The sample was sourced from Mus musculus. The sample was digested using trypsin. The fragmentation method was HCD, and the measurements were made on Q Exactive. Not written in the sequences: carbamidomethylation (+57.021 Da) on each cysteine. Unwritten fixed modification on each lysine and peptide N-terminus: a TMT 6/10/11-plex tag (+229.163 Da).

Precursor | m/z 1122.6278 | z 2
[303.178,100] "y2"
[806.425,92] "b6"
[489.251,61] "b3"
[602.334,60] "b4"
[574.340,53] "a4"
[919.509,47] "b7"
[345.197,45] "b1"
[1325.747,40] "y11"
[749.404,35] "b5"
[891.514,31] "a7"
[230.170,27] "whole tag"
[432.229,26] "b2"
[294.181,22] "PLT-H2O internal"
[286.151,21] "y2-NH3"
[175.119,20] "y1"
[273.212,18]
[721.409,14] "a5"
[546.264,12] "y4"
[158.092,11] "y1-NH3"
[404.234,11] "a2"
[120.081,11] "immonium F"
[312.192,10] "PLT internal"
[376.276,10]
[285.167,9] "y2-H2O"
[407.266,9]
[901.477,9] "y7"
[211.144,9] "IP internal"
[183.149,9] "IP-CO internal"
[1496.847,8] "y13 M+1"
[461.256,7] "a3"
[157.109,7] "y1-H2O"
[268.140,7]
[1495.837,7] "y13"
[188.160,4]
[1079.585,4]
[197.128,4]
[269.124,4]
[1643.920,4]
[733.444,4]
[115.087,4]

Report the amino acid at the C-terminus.
Arginine, R.

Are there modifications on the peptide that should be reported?
No, none.

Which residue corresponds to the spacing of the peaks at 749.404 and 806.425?
A gap of 57.021 fits glycine (G), residue mass 57.021.

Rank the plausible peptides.
DSGLFGIPLTILLEQDQR (0.99)

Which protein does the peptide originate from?
Rho GTPase-activating protein 18 (Arhgap18, Q8K0Q5), residues 318 to 335.

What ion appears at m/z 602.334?
That peak, m/z 602.334, is b4: the first 4 residues (DSGL), charge 1+.

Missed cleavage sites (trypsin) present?
No.